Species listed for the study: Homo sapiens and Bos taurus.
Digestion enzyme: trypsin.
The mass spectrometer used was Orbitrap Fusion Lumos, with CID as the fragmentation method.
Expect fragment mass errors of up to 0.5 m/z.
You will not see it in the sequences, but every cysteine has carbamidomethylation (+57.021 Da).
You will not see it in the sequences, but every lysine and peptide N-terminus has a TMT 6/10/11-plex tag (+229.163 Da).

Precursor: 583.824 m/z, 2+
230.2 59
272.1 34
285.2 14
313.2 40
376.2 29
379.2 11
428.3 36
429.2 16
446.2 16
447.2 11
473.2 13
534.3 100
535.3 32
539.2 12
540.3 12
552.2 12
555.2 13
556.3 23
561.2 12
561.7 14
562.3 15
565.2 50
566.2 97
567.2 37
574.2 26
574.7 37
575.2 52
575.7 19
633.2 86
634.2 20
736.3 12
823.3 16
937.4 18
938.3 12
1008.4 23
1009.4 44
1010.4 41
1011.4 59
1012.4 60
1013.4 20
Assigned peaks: 376.2 [y1+], 534.3 [y3+], 736.3 [y5+], 823.3 [y6+], 633.2 [b4+], 575.2 [prec-H2O++], 535.3 [y3+ 13C], 634.2 [b4+ 13C]
Suggested sequence: NSSDTGK
P(correct): 95%
Not ruled out: none
Mods: only the fixed ones
Elemental formula: C42[13C]8H85N11[15N]2O18
Monoisotopic mass: 1165.6345 Da
Intensity explained: 28%
Bonds covered: 4 of 6
Source protein: Cyclin-dependent kinase 12 (CDK12, Q9NYV4)
Protein's organism: Homo sapiens
Precursor neutral mass: 1165.633 Da